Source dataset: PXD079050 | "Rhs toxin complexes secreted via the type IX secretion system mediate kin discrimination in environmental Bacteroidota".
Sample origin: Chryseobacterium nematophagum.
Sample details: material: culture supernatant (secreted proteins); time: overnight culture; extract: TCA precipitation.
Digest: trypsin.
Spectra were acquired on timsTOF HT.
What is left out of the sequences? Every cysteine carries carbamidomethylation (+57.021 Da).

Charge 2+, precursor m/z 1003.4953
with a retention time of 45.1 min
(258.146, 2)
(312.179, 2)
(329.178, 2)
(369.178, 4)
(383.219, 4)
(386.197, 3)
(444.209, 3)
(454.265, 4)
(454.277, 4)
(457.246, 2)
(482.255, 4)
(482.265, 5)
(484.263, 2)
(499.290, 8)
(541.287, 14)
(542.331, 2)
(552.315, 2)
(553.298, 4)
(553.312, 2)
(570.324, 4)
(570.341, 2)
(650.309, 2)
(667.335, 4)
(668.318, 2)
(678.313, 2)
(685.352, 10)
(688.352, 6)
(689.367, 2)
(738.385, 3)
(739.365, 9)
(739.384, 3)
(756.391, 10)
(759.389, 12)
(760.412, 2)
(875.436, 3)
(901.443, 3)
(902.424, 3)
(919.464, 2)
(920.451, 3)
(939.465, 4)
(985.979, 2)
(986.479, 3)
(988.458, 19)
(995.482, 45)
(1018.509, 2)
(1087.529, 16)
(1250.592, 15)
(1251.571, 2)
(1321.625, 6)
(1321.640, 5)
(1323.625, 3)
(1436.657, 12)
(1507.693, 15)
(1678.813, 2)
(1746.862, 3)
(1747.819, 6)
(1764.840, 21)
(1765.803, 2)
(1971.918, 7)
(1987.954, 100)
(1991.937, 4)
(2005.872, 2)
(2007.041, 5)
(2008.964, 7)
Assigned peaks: 312.179 [y2 +HR], 383.219 [y3 +A], 484.263 [y4 +T], 541.287 [y5 +G], 688.352 [y6 +F], 759.389 [y7 +A], 988.458 [y9 +ND], 1087.529 [y10 +V], 1250.592 [y11 +Y], 1321.625 [y12 +A], 1436.657 [y13 +D], 1507.693 [y14 +A], 1764.840 [y17 +SGL], 939.465 [y18(2+) +L], 329.178 [b3 +QLS], 499.290 [b5 +GL], 570.324 [b6 +A], 685.352 [b7 +D], 756.391 [b8 +A], 919.464 [b9 +Y], 1018.509 [b10 +V], 1747.819 [y17-NH3], 369.178 [b4-NH3], 482.265 [b5-NH3], 552.315 [b6-H2O], 553.298 [b6-NH3], 667.335 [b7-H2O], 668.318 [b7-NH3], 738.385 [b8-H2O], 739.365 [b8-NH3], 901.443 [b9-H2O], 902.424 [b9-NH3], 542.331 [a6], 258.146 [internal LSG]
Candidate: QLSGLADAYVNDAFGTAHR, probability 0.99
Modified residues: none | Elemental formula: C87H132N26O29 | Matched intensity: 50% | Backbone bonds with an ion: 15 of 18 | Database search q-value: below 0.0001 | Protein match: Phosphoglycerate kinase (pgk, A0A3M7LE31) | Organism: Chryseobacterium nematophagum | Measured neutral mass: 2004.976 Da | Order taken from the database: G4-L5, N11-D12, H18-R19